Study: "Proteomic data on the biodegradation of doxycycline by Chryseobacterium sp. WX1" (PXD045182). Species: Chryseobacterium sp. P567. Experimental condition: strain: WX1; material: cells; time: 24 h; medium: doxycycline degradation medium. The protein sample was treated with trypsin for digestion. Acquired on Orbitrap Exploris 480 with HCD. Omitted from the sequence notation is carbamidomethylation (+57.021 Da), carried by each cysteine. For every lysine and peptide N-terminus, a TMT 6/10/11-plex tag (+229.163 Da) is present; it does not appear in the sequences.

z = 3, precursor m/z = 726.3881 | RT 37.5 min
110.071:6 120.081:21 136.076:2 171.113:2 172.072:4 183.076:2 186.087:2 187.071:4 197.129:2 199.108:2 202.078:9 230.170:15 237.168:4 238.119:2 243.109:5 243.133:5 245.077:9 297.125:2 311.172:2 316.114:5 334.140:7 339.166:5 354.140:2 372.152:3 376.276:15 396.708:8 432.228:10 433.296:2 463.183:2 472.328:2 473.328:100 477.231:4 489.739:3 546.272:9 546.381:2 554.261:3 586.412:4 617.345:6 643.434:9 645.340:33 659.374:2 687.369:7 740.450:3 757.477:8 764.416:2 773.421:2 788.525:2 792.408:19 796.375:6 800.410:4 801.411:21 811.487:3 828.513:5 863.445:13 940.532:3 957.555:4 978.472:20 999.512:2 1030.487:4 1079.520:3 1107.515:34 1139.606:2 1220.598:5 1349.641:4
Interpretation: SDNVFADEIEANGIPK
Confidence: very strong
Modifications: only the fixed ones
Calculated monoisotopic mass: 2176.1418 Da
Share of listed intensity explained: 78%
Bonds covered: 14 of 15
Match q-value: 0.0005
Observed mass: 2176.142 Da
Fragment matches:
imm(F) 120.081
int. GI 171.113
int. NG 172.072
int. AN 186.087
int. AD 187.071
cleaved tag 230.170
y2 2+ 237.168
int. ANG 243.109
int. EI 243.133
int. DE 245.077
int. ADE 316.114
int. FAD 334.140
int. EANG 372.152
y1 376.276
b2 432.228
int. FADE 463.183
y2 473.328
b3 546.272
y3 586.412
a4 617.345
y4 643.434
b4 645.340
y5-NH3 740.450
y5 757.477
a5 764.416
b5 792.408
y6-NH3 811.487
y6 828.513
b6 863.445
y7-NH3 940.532
y7 957.555
b7 978.472
a8 1079.520
b8 1107.515
b9 1220.598
b10 1349.641